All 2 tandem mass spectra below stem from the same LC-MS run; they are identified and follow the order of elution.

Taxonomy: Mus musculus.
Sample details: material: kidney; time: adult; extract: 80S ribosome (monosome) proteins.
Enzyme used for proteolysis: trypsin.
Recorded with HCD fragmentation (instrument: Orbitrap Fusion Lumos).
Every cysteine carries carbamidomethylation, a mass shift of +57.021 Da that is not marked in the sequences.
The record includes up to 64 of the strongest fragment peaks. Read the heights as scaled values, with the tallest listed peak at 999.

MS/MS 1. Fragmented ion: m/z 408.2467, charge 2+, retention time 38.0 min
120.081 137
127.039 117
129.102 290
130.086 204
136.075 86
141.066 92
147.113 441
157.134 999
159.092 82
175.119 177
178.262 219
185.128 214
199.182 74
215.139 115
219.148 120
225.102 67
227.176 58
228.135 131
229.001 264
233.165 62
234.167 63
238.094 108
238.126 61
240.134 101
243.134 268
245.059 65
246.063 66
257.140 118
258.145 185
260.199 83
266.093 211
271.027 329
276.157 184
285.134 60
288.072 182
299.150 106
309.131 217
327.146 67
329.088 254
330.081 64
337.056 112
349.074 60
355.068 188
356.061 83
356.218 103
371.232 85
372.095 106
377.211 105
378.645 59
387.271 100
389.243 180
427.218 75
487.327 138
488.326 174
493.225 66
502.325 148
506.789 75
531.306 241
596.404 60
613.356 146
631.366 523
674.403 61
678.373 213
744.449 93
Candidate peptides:
  AIELLEK [strong, 95%]
Precursor neutral mass: 814.479 Da
Fragment annotation:
157.134 → a2+
631.366 → y5+
147.113 → y1+
129.102 → y1-H2O+
185.128 → b2+
130.086 → y1-NH3+
258.145 → y2-H2O+
276.157 → y2+
389.243 → y3+
502.325 → y4+
613.356 → y5-H2O+
356.218 → internal IEL
744.449 → y6+
371.232 → y3-H2O+

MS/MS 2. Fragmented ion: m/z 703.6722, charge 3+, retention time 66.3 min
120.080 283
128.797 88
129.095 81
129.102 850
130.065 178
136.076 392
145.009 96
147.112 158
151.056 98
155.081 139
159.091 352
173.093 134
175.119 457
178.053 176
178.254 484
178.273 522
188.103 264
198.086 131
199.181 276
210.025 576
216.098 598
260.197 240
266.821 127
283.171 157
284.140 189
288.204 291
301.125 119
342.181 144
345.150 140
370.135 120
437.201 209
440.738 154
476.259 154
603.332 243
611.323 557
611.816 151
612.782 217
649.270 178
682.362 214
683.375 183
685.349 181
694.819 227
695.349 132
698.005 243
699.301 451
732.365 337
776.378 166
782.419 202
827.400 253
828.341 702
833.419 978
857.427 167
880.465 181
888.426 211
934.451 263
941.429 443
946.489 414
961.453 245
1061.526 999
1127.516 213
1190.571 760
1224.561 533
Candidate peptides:
  EAQKWNKPWIEFDMMR [strong, 90%]
Precursor neutral mass: 2107.995 Da
Fragment annotation:
828.341 → y6+
1224.561 → y9+
175.119 → y1+
699.301 → y5+
941.429 → y7+
159.091 → immonium W
120.080 → immonium F
698.005 → prec-NH3+++
612.782 → y9++
1127.516 → y8+
437.201 → y3+
173.093 → a2+